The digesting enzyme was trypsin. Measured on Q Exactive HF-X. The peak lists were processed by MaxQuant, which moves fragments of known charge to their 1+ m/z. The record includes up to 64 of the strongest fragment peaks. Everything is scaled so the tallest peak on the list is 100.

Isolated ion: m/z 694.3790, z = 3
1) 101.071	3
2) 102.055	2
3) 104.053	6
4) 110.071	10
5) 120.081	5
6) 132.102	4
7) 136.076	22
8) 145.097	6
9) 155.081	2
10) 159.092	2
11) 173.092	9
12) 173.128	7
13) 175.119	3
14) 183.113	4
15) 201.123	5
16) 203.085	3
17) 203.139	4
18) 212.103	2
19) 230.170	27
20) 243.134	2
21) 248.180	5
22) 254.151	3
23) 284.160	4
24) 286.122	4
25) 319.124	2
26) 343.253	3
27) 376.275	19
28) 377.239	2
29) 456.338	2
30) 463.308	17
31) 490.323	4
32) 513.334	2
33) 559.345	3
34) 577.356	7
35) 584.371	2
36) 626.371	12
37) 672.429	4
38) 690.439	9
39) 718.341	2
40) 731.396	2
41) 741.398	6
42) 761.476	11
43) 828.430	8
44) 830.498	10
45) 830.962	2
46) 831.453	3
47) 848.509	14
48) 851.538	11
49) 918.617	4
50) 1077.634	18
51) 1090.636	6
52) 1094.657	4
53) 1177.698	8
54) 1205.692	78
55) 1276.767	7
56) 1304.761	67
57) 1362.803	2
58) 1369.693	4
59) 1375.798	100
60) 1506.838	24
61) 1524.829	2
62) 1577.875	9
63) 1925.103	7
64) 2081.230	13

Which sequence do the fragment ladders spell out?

Precursor: m/z 694.3790; charge: 3+; neutral mass: 2080.115 Da.

y series, C-terminal end first, starting from the mass of water plus a proton (19.018):
y1 376.275: +357.257 = K(+229.16)
y2 463.308: +87.033 = S
y3 626.371: +163.063 = Y
y4 741.398: +115.027 = D
y5 828.430: +87.032 = S
The last y ion falls 1252.69 short of MH+, which corresponds to a gap (residues unknown)

The b-ion series, read from the N-terminus, with a start of 1.007 (one proton):
b1 377.239: +376.232 = F with the terminal +229.16
b2 490.323: +113.084 = L/I
b3 577.356: +87.033 = S
b4 690.439: +113.083 = L/I
b5 761.476: +71.037 = A
b6 848.509: +87.033 = S
b8 1090.636: +242.127 = a gap that fits E + L/I (order open)

The complement of y 828.430 lies 163.06 from b 1090.636: Y

Together the steps give [+229.1629]-FLSLAS[242.127 Da]YSDYSK[+229.1629], with each open stretch written as its mass. Mass does not tell L from I, so L stands for either.

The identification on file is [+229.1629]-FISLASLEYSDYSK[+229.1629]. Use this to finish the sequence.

Gap 242.127 -> LE (242.127)
The peptide's calculated mass is 2080.113 Da.

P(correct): 99%
Peak labels:
- 102.055: imm E
- 120.081: imm F
- 136.076: imm Y
- 230.170: whole tag
- 376.275: y1
- 377.239: b1
- 463.308: y2
- 490.323: b2
- 559.345: b3-H2O
- 577.356: b3
- 626.371: y3
- 672.429: b4-H2O
- 690.439: b4
- 741.398: y4
- 761.476: b5
- 828.430: y5
- 830.498: b6-H2O
- 848.509: b6
- 1090.636: b8